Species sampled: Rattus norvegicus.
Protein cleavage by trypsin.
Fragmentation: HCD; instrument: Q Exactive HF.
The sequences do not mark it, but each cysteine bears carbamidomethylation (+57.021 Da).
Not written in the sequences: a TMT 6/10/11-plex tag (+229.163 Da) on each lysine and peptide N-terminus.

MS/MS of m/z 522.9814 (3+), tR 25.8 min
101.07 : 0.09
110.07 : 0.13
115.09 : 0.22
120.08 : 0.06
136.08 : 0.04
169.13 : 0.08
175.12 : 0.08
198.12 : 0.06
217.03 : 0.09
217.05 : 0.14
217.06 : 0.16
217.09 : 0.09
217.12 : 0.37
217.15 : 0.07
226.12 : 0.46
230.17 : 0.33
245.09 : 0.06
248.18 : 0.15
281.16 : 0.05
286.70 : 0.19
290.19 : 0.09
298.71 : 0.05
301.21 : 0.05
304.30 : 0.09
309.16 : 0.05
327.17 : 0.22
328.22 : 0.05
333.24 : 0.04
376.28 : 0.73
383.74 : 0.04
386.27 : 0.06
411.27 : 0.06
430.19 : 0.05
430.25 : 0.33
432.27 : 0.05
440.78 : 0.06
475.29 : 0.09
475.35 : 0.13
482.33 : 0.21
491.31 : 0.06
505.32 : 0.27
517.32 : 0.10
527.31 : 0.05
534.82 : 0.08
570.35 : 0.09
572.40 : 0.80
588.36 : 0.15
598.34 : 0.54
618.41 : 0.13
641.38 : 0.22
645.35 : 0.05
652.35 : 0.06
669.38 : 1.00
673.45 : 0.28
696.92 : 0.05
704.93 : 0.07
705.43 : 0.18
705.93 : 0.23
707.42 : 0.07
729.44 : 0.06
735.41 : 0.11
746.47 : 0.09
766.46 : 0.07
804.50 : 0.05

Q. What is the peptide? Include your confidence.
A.
1) AEPAAPQTPVK	very high, 99%

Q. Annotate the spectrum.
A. y1 376.28, y2 475.35, y3 572.40, y3 2+ 286.70, y4 673.45, b1 301.21, b2 430.25, b3 527.31, b4 598.34, b5 669.38, y4-H2O 2+ 328.22, y6-H2O 2+ 440.78, a4 570.35, a5 641.38, internal PQ-CO 198.12, internal PQ 226.12, internal PQT 327.17, Imm-Q 101.07, tag ion 230.17

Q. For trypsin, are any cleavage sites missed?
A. None.

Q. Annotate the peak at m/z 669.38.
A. The ion observed at m/z 669.38 is b5. It represents the first 5 residues (AEPAA), charge 1+.

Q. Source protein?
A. Myosin light chain 6B like 1 (Myl6bl1, D3ZHA7), residues 35 to 45.

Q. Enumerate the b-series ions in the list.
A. b1, b2, b3, b4 and b5.